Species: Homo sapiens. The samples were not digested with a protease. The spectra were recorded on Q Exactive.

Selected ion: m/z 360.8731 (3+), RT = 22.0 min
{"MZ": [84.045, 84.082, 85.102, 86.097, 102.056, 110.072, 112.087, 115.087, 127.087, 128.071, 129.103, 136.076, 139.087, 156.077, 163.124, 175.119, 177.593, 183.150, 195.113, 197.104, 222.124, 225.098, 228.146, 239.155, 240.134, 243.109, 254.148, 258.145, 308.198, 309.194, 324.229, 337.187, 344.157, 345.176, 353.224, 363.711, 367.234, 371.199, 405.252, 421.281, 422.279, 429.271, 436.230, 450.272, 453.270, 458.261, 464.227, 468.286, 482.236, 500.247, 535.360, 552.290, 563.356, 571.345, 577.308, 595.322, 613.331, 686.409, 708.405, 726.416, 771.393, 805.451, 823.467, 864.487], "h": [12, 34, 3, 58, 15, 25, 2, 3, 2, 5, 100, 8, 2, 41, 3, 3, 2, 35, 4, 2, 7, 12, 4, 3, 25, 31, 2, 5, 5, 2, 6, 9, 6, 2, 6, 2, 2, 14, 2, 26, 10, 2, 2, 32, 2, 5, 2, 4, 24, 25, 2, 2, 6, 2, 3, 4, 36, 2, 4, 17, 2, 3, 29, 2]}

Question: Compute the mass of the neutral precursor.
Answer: 1079.597 Da. Working: subtract the proton mass 1.00728 from the m/z, then multiply by 3.

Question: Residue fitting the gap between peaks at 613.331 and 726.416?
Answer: Peak-to-peak difference 113.085; matches leucine or isoleucine (L/I), residue mass 113.084.

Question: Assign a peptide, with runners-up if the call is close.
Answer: EKPLLEKSH
Est. probability: 0.99

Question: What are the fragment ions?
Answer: 84.045 imm. E-H2O | 84.082 imm. K-NH3 | 86.097 imm. L/I | 102.056 a1+ | 110.072 imm. H | 156.077 y1+ | 177.593 y3-NH3++ | 225.098 y2-H2O+ | 240.134 b2-H2O+ | 243.109 y2+ | 258.145 b2+ | 324.229 int. PLL | 337.187 b3-H2O+ | 345.176 int. EKS | 363.711 y6++ | 450.272 b4-H2O+ | 453.270 int. PLLE | 458.261 int. LEKS | 468.286 b4+ | 482.236 y4-H2O+ | 500.247 y4+ | 563.356 b5-H2O+ | 595.322 y5-H2O+ | 613.331 y5+ | 708.405 y6-H2O+ | 726.416 y6+ | 805.451 y7-H2O+ | 823.467 y7+

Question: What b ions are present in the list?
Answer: b2 and b4.

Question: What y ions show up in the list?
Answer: y1, y2, y4, y5, y6 and y7.

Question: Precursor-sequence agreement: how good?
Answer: The theoretical value, m/z 360.8731, yields a relative error of 0.0 ppm.

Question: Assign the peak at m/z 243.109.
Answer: The signal at m/z 243.109 corresponds to y2+, namely the last 2 residues (SH), charge 1+.